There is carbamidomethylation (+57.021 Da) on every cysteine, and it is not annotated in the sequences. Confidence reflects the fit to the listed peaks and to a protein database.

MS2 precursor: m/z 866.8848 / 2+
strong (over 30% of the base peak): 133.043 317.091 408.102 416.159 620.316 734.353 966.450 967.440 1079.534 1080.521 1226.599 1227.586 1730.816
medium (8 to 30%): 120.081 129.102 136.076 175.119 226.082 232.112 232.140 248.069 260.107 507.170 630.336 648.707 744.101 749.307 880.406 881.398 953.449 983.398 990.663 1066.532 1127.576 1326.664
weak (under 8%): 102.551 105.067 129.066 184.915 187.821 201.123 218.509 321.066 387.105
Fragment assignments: 175.119 is y1+ +R, 232.140 is y2+ +G, 620.316 is y6+, 734.353 is y7+ +N, 966.450 is y9+ +TM, 1079.534 is y10+ +I, 1226.599 is y11+ +F, 248.069 is b2+ +SC, 408.102 is b3+ +C, 507.170 is b4+ +V, 749.307 is b6-H2O+, 129.066 is internal AG, 232.112 is internal CV-CO, 260.107 is internal CV, 120.081 is Imm-F, 133.043 is Imm-C(cam), 136.076 is Imm-Y
Top candidate: SCCVFITMNPGYAGR
Probability: 0.99
Mods: only the fixed ones
Mass error: +1.1 ppm
Bonds covered: 9 of 14
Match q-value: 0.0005
Taxon: Drosophila melanogaster

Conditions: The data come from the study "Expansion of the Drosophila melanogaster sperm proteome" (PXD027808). Sample: Drosophila melanogaster. Conditions of this sample: strain: w1118; material: sperm from seminal vesicles; time: 7 days old; medium: cornmeal medium. The peptides come from proteins digested with trypsin. Data acquired on Q Exactive.